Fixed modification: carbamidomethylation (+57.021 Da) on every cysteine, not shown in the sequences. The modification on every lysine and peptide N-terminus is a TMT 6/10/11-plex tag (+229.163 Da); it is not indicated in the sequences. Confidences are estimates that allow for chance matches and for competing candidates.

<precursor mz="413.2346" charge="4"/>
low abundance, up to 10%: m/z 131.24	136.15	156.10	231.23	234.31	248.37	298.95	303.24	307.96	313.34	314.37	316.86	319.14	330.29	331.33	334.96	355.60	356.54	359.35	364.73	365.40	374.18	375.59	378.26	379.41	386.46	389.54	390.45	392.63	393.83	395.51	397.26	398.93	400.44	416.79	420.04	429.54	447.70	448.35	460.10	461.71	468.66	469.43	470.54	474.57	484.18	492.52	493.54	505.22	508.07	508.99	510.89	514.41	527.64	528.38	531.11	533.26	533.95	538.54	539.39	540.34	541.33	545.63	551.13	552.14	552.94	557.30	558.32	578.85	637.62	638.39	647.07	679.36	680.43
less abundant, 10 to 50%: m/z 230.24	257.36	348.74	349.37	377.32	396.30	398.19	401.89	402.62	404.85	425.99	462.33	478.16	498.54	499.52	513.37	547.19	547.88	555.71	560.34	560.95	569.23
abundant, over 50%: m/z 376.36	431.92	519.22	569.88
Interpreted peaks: y1 +K = 376.36, y2 +H = 513.37, y2++ = 257.36, y6++ = 478.16, y7++ +R = 555.71, b2 +FY = 540.34, b3++ +R = 348.74, b5++ +PE = 461.71, b6++ +N = 519.22, b7++ +T = 569.23, b7-H2O++ = 560.34
ID: FYRPENTHK [0.99]
PTMs: only the fixed ones; Calculated mass: 1648.9091 Da; Explained intensity: 33%; Backbone bonds with an ion: 6 of 8; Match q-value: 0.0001; Source protein: DNA (cytosine-5)-methyltransferase 1 (DNMT1, P26358); Residues: 1021-1029; Organism: Homo sapiens; Observed mass: 1648.909 Da; Residues the ladder does not order: F1-Y2, P4-E5

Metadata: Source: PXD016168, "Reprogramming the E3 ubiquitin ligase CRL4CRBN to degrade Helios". The sample was obtained from Homo sapiens. The digest was prepared with trypsin. Fragmentation: CID; instrument: Orbitrap Fusion Lumos. Fragment tolerance: 0.5 m/z.